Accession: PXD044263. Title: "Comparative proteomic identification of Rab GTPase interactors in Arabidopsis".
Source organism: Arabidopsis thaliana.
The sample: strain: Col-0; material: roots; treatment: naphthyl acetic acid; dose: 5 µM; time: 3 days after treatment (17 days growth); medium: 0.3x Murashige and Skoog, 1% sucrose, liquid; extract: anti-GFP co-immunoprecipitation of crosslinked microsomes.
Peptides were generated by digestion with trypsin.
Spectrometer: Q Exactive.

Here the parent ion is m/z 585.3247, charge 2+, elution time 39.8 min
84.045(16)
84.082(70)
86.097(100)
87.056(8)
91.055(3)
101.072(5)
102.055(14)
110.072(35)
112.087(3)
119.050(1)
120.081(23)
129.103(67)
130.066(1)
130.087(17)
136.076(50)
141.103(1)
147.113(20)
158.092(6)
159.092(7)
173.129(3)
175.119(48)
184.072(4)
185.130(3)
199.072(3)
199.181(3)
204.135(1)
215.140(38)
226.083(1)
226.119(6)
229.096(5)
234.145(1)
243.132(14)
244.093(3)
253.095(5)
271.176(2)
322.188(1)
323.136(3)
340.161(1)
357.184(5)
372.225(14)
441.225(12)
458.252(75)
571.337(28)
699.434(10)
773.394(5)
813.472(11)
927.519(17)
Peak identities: 175.12 is y_1, 458.25 is y_3, 571.34 is y_4, 699.43 is y_5, 813.47 is y_6, 927.52 is y_7, 243.13 is b_2, 357.18 is b_3, 158.09 is y_1-NH3, 441.23 is y_3-NH3, 215.14 is a_2, 226.08 is internal EN-H2O, 229.10 is internal NN, 244.09 is internal EN, 84.05 is immonium E-H2O, 84.08 is immonium K-NH3, 86.10 is immonium L/I, 87.06 is immonium N, 102.06 is immonium E, 112.09 is immonium R-NH3, 159.09 is immonium W
Assignment: LENNKIPWR 99%
Elemental formula: C53H84N16O14
Calculated monoisotopic mass: 1168.6353 Da
Precursor mass error: -0.4 ppm
Bond coverage: 6 of 8